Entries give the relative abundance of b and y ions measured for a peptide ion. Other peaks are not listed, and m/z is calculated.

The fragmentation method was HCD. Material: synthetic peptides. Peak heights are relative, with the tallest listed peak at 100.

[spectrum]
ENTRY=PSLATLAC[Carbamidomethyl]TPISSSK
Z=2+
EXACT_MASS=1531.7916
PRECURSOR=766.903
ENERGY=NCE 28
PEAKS
- 147.113	5 <y1>
- 185.092	33 <b2>
- 234.145	7 <y2>
- 298.176	47 <b3>
- 321.177	10 <y3>
- 369.213	50 <b4>
- 408.209	25 <y4>
- 470.261	27 <b5>
- 521.293	2 <y5>
- 532.276	1 <y10^2>
- 582.800	1 <y11^2>
- 583.345	21 <b6>
- 618.346	45 <y6>
- 654.382	13 <b7>
- 674.861	3 <y13^2>
- 719.393	21 <y7>
- 814.413	5 <b8>
- 879.424	57 <y8>
- 915.460	6 <b9>
- 950.461	100 <y9>
- 1063.545	47 <y10>
- 1125.597	3 <b11>
- 1164.593	58 <y11>
- 1235.630	33 <y12>
- 1348.714	11 <y13>
- 1435.746	8 <y14>

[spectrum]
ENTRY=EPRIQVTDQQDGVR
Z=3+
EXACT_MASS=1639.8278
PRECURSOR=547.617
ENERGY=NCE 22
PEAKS
- 175.119	15 <y1>
- 274.187	4 <y2>
- 287.651	9 <y5^2>
- 312.677	6 <b5^2>
- 331.209	35 <y3>
- 351.680	21 <y6^2>
- 362.211	9 <b6^2>
- 409.194	29 <y7^2>
- 412.735	14 <b7^2>
- 446.236	82 <y4>
- 459.717	53 <y8^2>
- 470.248	8 <b8^2>
- 496.288	4 <b4>
- 509.252	10 <y9^2>
- 534.278	13 <b9^2>
- 573.281	2 <y10^2>
- 574.294	94 <y5>
- 598.307	8 <b10^2>
- 624.346	16 <b5>
- 655.820	3 <b11^2>
- 684.331	3 <b12^2>
- 702.353	57 <y6>
- 707.873	2 <y12^2>
- 723.415	23 <b6>
- 733.865	2 <b13^2>
- 756.400	3 <y13^2>
- 817.380	100 <y7>
- 824.462	9 <b7>
- 918.428	61 <y8>
- 939.489	8 <b8>
- 1017.496	10 <y9>
- 1067.548	4 <b9>

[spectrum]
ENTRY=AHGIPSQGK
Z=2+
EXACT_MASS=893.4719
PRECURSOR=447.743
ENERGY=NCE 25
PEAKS
- 147.113	5 <y1>
- 204.134	12 <y2>
- 209.103	76 <b2>
- 266.125	24 <b3>
- 379.209	26 <b4>
- 412.225	58 <y8^2>
- 516.278	75 <y5>
- 629.362	5 <y6>
- 686.383	100 <y7>
- 691.352	4 <b7>

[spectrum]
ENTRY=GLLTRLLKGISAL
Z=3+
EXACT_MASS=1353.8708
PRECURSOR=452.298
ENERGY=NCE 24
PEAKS
- 132.102	22 <y1>
- 171.113	12 <b2>
- 203.139	4 <y2>
- 271.176	1 <b5^2>
- 284.197	2 <b3>
- 290.171	1 <y3>
- 327.719	1 <b6^2>
- 384.261	1 <b7^2>
- 385.245	1 <b4>
- 448.308	1 <b8^2>
- 460.277	1 <y5>
- 476.819	1 <b9^2>
- 485.824	1 <y9^2>
- 533.361	2 <b10^2>
- 536.348	20 <y10^2>
- 541.346	2 <b5>
- 576.877	5 <b11^2>
- 588.372	2 <y6>
- 592.890	100 <y11^2>
- 612.395	15 <b12^2>
- 649.432	1 <y12^2>
- 654.430	3 <b6>
- 701.456	1 <y7>
- 767.514	12 <b7>
- 814.540	1 <y8>
- 895.609	2 <b8>
- 952.630	1 <b9>
- 1065.714	1 <b10>